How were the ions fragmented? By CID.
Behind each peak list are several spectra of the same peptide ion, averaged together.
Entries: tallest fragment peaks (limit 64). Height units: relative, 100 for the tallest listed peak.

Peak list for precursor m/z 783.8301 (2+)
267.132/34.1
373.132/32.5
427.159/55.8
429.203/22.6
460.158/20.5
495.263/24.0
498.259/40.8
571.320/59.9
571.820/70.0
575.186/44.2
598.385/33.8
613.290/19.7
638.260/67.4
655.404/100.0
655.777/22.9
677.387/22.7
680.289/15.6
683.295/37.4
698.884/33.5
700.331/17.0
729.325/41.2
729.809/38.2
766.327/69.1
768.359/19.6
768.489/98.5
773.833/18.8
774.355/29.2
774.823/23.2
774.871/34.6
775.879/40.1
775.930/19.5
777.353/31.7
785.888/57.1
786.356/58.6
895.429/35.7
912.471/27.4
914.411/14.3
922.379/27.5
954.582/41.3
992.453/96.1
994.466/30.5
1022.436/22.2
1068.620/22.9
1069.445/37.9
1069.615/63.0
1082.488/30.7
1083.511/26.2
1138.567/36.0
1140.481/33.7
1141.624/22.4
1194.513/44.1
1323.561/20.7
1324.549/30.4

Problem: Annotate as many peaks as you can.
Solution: 267.13 y2+ +TF, 427.16 y3+ +C(cam), 992.45 y8+, 1194.51 y10+ +SD, 1323.56 y11+ +E, 373.13 b3+ +DQE, 460.16 b4+ +S, 575.19 b5+ +D, 922.38 b8+ +PHL, 1069.45 b9+ +F, 1140.48 b10+ +A, 774.82 precursor-H2O++, 495.26 int PHLF, 1324.55 y11+ 13C

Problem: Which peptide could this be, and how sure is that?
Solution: DQESDPHLFAC(cam)TF
Confidence: 0.99

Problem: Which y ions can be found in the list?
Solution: y2, y3, y8, y10 and y11.

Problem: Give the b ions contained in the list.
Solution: b3, b4, b5, b8, b9 and b10.

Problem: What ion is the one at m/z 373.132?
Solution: Identity of m/z 373.132: b3+ - the first 3 residues (DQE), charge 1+.